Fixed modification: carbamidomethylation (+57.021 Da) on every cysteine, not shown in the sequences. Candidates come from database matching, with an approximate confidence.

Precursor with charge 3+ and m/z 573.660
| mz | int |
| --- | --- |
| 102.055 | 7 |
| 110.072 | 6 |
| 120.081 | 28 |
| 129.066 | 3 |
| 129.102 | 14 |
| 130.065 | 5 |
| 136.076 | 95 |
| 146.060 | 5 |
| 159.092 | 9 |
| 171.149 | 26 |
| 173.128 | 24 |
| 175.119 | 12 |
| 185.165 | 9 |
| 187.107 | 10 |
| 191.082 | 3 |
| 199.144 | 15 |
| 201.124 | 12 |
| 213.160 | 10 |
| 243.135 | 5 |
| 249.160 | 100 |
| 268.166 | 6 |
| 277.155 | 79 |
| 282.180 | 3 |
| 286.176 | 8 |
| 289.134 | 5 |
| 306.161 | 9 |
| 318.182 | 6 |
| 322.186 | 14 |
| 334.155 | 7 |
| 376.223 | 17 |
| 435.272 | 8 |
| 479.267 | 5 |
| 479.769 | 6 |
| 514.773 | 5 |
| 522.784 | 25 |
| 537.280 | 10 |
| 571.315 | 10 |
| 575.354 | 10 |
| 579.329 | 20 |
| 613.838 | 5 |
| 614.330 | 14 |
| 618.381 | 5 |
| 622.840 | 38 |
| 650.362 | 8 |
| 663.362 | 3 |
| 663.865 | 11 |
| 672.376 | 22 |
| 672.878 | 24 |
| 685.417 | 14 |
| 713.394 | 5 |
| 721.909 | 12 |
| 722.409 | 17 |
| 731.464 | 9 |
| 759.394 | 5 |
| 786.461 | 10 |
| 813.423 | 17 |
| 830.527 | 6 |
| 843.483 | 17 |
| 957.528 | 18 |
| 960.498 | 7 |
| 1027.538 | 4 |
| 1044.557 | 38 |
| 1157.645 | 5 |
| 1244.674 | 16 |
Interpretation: YLVVSLSNGTIHIFR (firm, 99%)
Mods: none; Calculated monoisotopic mass: 1717.9515 Da; From protein: E3 ubiquitin-protein ligase TRIM56 (TRIM56, Q9BRZ2); Position in protein: 735-749; Neutral mass: 1717.958 Da; Order not fixed by the main ion series: Y1-L2, I11-H12
Matched peaks: 110.072: H immonium, 120.081: F immonium, 136.076: Y immonium, 171.149: int. VV-CO, 173.128: int. SL-CO, 175.119: y1, 185.165: int. LV-CO, 187.107: int. VS, 199.144: int. VV, 201.124: int. SL, 213.160: int. LV, 249.160: a2, 268.166: int. VVS-H2O, 277.155: b2, 286.176: int. VVS, 322.186: y2, 376.223: b3, 435.272: y3, 479.267: y8++, 479.769: y8++ M+1, 522.784: y9++, 579.329: y10++, 613.838: y11-H2O++, 614.330: y11-NH3++, 622.840: y11++, 663.865: y12-NH3++, 672.376: y12++, 672.878: y12++ M+1, 685.417: y5, 713.394: y13-NH3++, 721.909: y13++, 722.409: y13++ M+1, 786.461: y6, 843.483: y7, 957.528: y8, 1027.538: y9-NH3, 1044.557: y9, 1157.645: y10, 1244.674: y11

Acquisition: Sampled organism(s): Homo sapiens. Experimental condition: extract: K-GG peptide immunoprecipitation; treatment: none. Protein cleavage by trypsin. Which fragmentation method? HCD.